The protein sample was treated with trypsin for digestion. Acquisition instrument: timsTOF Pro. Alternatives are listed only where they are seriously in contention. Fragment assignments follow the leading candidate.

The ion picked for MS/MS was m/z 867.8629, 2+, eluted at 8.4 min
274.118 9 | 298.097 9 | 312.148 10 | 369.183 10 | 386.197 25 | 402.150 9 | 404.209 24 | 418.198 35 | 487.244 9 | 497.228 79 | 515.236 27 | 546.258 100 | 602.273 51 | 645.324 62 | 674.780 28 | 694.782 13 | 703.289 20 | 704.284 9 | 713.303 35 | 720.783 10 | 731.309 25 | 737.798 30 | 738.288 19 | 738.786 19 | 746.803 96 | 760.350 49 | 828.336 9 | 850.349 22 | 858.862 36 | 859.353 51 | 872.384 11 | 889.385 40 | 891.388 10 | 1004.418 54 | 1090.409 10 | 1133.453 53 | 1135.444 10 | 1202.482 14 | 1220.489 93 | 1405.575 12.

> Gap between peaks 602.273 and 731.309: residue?
The spacing of 129.036 matches glutamate (E), whose residue mass is 129.043.

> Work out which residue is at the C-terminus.
That is arginine (R).

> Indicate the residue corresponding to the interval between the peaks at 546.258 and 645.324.
A residue mass of 99.068, that of valine (V), matches the observed gap of 99.066.

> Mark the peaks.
{"y3": 418.198, "y4": 546.258, "y5": 645.324, "y6": 760.350, "y7": 889.385, "y8": 1004.418, "y9": 1133.453, "y10": 1220.489, "y11 2+": 674.780, "y12": 1405.575, "y12 2+": 703.289, "y13 2+": 746.803, "b5": 515.236, "b6": 602.273, "b7": 731.309, "b10": 1090.409, "y10-H2O": 1202.482, "y12-NH3 2+": 694.782, "y13-H2O 2+": 737.798, "y13-NH3 2+": 738.288, "b3-H2O": 312.148, "b5-H2O": 497.228, "b7-H2O": 713.303, "b8-H2O": 828.336, "a5": 487.244, "parent-H2O 2+": 858.862, "parent-NH3 2+": 859.353, "int LSGQ": 386.197, "y13-NH3 2+ iso1": 738.786}

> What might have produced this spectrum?
ELSGQSEDEDVQNER
ID confidence: 0.99